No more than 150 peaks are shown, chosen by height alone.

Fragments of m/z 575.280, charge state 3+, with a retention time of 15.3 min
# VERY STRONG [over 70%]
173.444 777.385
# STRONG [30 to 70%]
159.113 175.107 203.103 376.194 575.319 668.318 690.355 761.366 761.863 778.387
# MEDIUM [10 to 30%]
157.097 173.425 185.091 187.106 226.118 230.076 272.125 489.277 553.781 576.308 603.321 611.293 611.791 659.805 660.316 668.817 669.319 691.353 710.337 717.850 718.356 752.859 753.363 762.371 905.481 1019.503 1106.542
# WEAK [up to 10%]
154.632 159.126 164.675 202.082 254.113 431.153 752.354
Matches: {"TTSVNDSNKSSNISNR": 0.99}
PTMs: none; Molecular formula: C66H114N24O30; Matched intensity: 76%; Bonds covered: 11 of 15; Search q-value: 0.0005; Taxon: Clostridioides difficile; Neutral mass: 1722.818 Da; Stretches of unproven order: S7-N8, S14-R16
Peak assignments: 159.11 int(SV-CO); 175.11 a2+; 185.09 b2-H2O+; 187.11 int(SV); 202.08 int(SN); 203.10 b2+; 230.08 int(ND); 272.13 b3-H2O+; 376.19 y3+; 431.15 int(NDSN); 489.28 y4+; 553.78 y10++; 603.32 y5+; 611.29 y11++; 611.79 y11++ isotope; 659.81 y12-NH3++; 668.32 y12++; 668.82 y12++ isotope; 669.32 y12++ 2nd isotope; 690.36 y6+; 691.35 y6+ isotope; 717.85 y13++; 718.36 y13++ isotope; 752.35 y14-H2O++; 752.86 y14-NH3++; 753.36 y14-NH3++ isotope; 761.37 y14++; 761.86 y14++ isotope; 762.37 y14++ 2nd isotope; 777.39 y7+; 778.39 y7+ isotope; 905.48 y8+

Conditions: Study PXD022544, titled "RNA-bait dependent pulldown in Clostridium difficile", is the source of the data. The sample was prepared from Clostridioides difficile 630. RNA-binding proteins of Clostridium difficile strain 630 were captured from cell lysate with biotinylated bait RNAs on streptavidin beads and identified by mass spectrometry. The sample: strain: 630; material: cell lysate; extract: RNA-bait pull-down eluate (streptavidin beads). The peptides come from proteins digested with trypsin. The instrument in this experiment was Orbitrap Fusion; ions were fragmented by HCD.